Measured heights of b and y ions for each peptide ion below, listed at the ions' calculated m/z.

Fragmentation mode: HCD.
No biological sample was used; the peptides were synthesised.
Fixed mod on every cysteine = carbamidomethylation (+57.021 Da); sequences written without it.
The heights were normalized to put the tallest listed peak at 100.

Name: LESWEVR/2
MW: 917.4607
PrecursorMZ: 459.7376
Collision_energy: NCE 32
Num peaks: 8
175.119 12 y1+
243.134 22 b2+
274.187 27 y2+
330.166 2 b3+
403.230 12 y3+
589.309 13 y4+
676.341 100 y5+
805.384 29 y6+

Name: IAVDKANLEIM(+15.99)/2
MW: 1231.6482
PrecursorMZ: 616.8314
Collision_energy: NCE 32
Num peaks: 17
166.053 100 y1+
185.128 26 b2+
279.137 31 y2+
284.197 2 b3+
399.224 3 b4+
408.180 1 y3+
521.264 1 y4+
527.319 3 b5+
598.356 7 b6+
712.399 9 b7+
825.483 8 b8+
834.439 2 y7+
949.466 5 y8+
954.525 22 b9+
1048.534 9 y9+
1067.609 6 b10+
1119.571 5 y10+

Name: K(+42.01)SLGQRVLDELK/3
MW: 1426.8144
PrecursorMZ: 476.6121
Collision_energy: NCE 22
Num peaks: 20
147.113 8 y1+
258.145 21 b2+
260.197 39 y2+
356.709 4 b6++
371.229 10 b3+
389.239 11 y3+
406.243 7 b7++
436.764 3 y7++
462.785 5 b8++
500.793 2 y8++
504.266 4 y4+
520.298 24 b9++
529.304 44 y9++
584.820 45 b10++
585.846 100 y10++
617.350 4 y5+
629.362 75 y11++
641.362 2 b11++
716.419 2 y6+
1168.632 3 b10+

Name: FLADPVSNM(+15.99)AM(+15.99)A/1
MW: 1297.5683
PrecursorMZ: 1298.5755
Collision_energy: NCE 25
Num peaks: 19
237.090 3 y2+
261.160 1 b2+
308.127 3 y3+
447.224 7 b4+
455.163 9 y4+
544.277 3 b5+
569.206 21 y5+
643.345 18 b6+
656.238 57 y6+
730.377 13 b7+
755.306 3 y7+
844.420 17 b8+
852.359 100 y8+
967.386 28 y9+
991.455 32 b9+
1038.423 14 y10+
1062.492 28 b10+
1151.507 1 y11+
1209.528 23 b11+

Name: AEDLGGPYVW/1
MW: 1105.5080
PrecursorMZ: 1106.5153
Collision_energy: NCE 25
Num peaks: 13
304.166 10 y2+
316.114 6 b3+
429.198 3 b4+
486.219 4 b5+
543.241 16 b6+
564.282 53 y4+
621.303 21 y5+
640.294 5 b7+
678.325 11 y6+
791.409 5 y7+
803.357 59 b8+
902.425 100 b9+
906.436 3 y8+

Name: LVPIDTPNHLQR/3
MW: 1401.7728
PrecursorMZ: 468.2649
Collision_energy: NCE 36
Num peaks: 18
175.119 33 y1+
213.160 22 b2+
277.164 14 y4++
303.178 19 y2+
334.185 9 y5++
382.712 65 y6++
416.262 35 y3+
433.236 31 y7++
490.749 12 y8++
547.291 8 y9++
553.320 33 y4+
595.817 27 y10++
645.352 7 y11++
667.363 27 y5+
764.416 100 y6+
865.464 39 y7+
980.491 55 y8+
1093.575 11 y9+

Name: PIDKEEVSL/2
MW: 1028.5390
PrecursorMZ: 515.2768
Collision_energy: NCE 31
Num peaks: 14
132.102 49 y1+
211.144 20 b2+
219.134 100 y2+
326.171 16 b3+
356.679 6 b6++
406.213 15 b7++
449.729 21 b8++
454.266 10 b4+
583.309 16 b5+
712.351 46 b6+
811.420 43 b7+
819.409 48 y7+
898.452 21 b8+
932.494 26 y8+